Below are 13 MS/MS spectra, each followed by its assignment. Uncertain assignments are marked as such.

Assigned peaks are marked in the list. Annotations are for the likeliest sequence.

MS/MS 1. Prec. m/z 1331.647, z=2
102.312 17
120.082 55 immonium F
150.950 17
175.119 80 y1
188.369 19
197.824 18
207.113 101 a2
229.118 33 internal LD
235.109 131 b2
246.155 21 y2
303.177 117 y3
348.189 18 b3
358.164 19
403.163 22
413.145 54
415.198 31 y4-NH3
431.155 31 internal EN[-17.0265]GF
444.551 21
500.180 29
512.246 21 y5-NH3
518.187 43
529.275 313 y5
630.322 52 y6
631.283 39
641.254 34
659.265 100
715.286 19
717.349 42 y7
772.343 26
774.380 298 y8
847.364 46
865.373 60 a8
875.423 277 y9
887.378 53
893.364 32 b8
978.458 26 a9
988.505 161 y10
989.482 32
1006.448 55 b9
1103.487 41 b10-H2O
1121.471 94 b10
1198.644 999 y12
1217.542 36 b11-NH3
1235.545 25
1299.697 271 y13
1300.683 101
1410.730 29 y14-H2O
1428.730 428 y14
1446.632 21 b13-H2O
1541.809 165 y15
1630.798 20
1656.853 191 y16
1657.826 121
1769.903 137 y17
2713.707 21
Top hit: SFLDEN[-17.0265]GFLDIETPILTGSTPEGAR (0.70) / another sequence or form (0.30)

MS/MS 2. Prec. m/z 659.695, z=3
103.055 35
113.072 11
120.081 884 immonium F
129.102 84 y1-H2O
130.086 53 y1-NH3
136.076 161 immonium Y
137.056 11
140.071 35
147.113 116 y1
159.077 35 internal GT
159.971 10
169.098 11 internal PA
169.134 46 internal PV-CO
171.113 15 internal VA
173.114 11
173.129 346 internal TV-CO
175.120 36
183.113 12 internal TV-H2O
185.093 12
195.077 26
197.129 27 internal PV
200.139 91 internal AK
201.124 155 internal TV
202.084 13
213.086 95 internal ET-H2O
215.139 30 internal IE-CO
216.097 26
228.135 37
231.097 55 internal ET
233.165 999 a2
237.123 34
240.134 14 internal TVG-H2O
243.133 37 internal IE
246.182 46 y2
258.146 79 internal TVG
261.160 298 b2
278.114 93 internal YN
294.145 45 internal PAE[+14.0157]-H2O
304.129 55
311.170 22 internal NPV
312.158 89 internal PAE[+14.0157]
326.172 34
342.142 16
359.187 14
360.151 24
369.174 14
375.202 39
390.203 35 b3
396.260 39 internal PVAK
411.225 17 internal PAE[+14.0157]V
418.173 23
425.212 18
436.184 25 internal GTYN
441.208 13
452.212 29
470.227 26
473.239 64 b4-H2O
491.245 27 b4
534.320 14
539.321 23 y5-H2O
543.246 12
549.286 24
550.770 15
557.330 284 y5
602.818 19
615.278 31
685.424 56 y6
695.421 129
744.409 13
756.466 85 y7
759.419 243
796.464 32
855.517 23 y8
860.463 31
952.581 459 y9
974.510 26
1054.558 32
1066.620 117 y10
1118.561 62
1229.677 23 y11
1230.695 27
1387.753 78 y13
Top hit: FIETVGTYNPVAKPAE[+14.0157]VK (0.85) / another sequence or form (0.15)

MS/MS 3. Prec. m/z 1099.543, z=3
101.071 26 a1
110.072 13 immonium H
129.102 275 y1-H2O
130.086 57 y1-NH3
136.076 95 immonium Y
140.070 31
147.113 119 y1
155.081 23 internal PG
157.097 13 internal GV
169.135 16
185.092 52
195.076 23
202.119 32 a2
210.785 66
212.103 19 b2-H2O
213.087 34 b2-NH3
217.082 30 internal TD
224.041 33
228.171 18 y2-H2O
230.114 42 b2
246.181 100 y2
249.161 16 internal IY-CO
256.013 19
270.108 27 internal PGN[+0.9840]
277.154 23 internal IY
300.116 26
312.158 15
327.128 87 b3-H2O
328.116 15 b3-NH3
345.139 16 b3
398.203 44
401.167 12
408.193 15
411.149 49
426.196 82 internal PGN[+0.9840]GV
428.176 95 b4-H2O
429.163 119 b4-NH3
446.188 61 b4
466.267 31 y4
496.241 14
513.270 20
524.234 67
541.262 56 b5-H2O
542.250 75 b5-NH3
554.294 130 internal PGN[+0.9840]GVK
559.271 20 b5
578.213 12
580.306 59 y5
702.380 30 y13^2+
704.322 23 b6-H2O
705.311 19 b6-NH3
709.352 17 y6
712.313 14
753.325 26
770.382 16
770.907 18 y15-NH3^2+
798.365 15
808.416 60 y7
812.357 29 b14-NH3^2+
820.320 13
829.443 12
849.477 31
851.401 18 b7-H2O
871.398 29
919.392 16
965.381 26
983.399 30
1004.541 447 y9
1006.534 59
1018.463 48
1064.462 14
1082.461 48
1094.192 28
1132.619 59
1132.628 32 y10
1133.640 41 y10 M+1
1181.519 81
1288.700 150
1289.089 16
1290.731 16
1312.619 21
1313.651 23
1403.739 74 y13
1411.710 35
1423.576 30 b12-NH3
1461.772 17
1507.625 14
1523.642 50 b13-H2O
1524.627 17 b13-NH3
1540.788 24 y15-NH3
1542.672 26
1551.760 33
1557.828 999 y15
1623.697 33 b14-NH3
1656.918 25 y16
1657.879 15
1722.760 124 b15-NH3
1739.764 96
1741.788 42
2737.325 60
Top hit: QTDTIYFTSHMDTVVPGN[+0.9840]GVKPVVENGYVK (0.95)

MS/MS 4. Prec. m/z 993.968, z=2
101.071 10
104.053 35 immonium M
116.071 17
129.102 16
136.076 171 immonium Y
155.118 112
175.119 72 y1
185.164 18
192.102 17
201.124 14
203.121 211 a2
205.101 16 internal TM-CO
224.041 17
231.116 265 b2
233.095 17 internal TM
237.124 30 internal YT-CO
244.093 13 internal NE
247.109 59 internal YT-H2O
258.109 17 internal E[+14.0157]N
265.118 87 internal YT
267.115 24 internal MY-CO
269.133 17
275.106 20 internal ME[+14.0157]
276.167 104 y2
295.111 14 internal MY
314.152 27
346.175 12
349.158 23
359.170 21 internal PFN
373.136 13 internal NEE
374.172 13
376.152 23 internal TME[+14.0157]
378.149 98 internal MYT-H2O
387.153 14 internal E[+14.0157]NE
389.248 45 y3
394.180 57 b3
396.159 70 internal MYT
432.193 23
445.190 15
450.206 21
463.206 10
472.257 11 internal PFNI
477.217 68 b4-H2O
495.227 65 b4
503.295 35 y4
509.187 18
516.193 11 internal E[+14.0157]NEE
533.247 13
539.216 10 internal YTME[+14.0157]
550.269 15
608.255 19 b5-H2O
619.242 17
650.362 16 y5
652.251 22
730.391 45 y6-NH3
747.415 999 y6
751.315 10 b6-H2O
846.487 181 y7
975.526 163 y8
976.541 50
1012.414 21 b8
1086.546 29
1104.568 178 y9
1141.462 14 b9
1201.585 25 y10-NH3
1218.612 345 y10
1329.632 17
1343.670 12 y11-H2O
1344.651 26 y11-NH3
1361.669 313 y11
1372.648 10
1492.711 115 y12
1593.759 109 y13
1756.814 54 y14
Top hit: VMYTME[+14.0157]NEEVPFNITR (0.90)

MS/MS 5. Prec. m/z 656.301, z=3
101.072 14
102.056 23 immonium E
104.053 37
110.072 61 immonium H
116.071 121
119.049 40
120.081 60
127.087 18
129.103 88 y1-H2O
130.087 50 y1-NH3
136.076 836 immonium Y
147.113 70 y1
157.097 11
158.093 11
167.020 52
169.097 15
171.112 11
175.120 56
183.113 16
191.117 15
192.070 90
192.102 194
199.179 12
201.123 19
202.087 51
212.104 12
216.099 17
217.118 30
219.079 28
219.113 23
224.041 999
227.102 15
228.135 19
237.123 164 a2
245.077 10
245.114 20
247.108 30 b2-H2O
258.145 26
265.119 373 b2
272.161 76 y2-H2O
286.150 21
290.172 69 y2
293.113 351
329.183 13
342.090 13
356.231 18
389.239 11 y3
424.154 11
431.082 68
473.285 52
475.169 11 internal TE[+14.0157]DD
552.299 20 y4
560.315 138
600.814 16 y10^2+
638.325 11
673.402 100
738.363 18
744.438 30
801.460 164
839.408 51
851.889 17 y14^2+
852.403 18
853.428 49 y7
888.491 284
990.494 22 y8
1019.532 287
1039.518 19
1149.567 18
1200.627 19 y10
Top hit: YTE[+14.0157]DDEPLHATEYVE[+14.0157]K (0.30) / YTEDDE[+14.0157]PLHATEYVE[+14.0157]K (0.30) / YTEDD[+14.0157]EPLHATEYVE[+14.0157]K (0.15) / YTED[+14.0157]DEPLHATEYVE[+14.0157]K (0.15)
The site of the modification is ambiguous.

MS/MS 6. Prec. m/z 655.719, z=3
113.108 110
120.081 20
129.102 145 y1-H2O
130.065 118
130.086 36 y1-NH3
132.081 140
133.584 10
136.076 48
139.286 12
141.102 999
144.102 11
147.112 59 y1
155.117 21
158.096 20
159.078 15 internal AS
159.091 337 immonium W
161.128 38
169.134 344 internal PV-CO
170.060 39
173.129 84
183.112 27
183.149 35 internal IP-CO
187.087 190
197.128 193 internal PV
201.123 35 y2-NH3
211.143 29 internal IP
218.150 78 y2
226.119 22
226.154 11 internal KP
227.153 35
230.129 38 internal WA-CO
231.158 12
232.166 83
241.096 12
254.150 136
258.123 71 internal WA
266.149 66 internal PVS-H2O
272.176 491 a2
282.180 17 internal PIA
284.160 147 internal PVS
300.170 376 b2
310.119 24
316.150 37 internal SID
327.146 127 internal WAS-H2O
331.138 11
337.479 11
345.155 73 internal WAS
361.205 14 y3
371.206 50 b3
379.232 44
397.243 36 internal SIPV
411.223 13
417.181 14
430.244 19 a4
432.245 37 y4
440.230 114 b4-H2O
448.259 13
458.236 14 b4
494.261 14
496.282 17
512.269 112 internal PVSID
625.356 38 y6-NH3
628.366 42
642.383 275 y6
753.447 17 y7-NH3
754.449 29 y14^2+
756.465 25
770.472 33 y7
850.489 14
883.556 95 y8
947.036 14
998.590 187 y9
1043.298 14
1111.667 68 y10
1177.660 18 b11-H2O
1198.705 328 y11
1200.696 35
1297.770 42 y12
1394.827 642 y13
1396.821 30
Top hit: IWASIPVSIDLKPIAE[+14.0157]AK (0.90)

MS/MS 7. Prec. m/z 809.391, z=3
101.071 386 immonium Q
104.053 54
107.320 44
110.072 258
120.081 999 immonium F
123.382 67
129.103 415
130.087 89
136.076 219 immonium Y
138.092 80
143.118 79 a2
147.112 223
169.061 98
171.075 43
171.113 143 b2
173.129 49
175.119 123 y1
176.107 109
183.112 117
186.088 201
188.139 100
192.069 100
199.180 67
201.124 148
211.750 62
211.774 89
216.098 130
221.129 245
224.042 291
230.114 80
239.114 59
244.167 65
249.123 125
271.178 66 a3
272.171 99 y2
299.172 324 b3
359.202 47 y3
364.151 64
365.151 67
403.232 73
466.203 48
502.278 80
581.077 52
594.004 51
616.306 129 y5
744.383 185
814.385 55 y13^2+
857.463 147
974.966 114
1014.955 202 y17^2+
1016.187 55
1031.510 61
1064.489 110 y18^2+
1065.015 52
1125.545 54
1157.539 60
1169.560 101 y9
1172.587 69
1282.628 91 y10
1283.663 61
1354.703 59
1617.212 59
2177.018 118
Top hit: LGQVNGETQ[-17.0265]YALDYFKQESPR (0.45) / LGQVN[-17.0265]GETQYALDYFKQESPR (0.25) / another sequence or form (0.30)
The site of the modification is ambiguous.

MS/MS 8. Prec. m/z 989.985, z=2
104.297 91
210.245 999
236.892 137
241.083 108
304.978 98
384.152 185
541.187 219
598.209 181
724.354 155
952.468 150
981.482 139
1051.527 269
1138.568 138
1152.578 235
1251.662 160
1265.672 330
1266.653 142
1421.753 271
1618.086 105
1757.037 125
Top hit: none found

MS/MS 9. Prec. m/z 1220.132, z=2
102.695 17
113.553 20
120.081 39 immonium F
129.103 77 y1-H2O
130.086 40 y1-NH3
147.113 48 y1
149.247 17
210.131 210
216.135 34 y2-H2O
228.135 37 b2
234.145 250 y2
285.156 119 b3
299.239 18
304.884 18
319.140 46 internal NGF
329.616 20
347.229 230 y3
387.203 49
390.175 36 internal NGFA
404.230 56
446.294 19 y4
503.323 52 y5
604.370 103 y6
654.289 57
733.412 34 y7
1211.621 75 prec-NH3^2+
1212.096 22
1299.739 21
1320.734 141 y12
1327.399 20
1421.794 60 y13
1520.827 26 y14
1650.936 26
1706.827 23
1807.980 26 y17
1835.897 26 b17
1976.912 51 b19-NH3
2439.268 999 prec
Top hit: LNGFAEGTEVTPELLLETGVISK and a sodium ion in place of a proton (+21.982 Da), position not fixed by the fragments (0.90)

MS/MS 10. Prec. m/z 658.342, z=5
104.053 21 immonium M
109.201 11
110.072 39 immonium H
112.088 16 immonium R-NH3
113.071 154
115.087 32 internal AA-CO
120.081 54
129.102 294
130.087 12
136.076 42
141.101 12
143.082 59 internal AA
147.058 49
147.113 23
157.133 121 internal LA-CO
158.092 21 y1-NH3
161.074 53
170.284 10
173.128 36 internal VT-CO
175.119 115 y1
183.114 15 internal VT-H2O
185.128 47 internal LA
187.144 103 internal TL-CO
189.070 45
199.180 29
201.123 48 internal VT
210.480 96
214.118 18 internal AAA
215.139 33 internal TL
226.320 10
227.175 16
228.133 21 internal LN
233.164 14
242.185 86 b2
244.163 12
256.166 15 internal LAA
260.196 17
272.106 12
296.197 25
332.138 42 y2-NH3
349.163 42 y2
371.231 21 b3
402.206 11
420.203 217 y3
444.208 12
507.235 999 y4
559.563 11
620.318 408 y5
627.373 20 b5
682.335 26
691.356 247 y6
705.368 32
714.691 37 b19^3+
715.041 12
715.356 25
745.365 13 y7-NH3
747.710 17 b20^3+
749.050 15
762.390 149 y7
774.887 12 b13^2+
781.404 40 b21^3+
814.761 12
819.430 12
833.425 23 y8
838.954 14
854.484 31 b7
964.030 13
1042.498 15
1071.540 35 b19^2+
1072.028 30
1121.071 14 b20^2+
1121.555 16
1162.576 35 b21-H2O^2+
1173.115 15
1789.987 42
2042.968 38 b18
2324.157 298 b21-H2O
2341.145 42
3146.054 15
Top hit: LKEE[+14.0157]LNIPVMHDDQHGTAVVTLAAAISAC[+71.0371]R (0.35) / another sequence or form (0.65)

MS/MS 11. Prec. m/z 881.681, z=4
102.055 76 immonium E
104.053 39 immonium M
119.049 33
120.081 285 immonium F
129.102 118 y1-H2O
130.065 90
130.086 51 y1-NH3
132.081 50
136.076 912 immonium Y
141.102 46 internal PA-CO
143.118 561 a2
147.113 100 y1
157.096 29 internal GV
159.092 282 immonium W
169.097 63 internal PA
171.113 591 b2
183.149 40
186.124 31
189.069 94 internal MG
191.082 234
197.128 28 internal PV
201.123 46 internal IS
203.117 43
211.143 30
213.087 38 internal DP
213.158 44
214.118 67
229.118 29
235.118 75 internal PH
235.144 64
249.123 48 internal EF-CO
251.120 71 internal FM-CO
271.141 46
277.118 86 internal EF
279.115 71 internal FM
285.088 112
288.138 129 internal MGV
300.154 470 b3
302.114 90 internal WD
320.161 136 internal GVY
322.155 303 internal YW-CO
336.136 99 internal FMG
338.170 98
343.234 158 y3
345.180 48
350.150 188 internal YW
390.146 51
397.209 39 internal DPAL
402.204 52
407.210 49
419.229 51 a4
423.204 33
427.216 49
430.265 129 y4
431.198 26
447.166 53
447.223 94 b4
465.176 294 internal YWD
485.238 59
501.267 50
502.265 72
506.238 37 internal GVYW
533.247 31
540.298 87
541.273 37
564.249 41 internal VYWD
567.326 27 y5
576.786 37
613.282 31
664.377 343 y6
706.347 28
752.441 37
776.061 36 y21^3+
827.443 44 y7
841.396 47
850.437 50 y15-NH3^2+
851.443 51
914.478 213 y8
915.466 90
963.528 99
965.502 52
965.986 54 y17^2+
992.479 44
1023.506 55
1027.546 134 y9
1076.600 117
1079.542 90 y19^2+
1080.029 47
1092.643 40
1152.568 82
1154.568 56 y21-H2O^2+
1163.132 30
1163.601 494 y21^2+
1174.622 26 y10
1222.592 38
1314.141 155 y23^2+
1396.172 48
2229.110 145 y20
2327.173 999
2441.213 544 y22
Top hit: GLEFMGVYWDPALNN[+0.9840]VRGEEAFISYPHSPVK (0.60) / GLEFMGVYWDPALN[+0.9840]NVRGEEAFISYPHSPVK (0.30)
The site of the modification is ambiguous.

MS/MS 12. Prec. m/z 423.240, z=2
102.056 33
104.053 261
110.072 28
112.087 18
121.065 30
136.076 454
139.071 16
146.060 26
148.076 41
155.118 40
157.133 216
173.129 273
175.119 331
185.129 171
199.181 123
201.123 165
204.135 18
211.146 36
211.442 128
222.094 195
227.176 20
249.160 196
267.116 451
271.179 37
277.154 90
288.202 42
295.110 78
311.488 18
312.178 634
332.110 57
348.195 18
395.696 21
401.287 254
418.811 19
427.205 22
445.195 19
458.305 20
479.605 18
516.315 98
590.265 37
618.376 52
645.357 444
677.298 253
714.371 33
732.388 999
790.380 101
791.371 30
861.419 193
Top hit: no confident match

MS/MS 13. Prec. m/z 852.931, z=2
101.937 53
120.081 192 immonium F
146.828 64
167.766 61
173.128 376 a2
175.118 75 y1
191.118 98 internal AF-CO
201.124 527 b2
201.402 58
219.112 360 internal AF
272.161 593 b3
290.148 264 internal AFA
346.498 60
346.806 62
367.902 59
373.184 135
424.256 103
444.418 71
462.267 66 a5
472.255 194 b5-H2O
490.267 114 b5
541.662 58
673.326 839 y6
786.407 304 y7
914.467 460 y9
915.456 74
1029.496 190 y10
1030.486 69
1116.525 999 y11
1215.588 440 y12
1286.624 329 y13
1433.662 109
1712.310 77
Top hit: TVAFAVSDGALPSNE[+14.0157]GR (0.80) / another sequence or form (0.20)

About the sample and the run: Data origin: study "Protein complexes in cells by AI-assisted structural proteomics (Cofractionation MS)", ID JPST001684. Species of origin: Bacillus subtilis subsp. subtilis str. 168. The peptides result from digestion with trypsin. Data were collected on Q Exactive.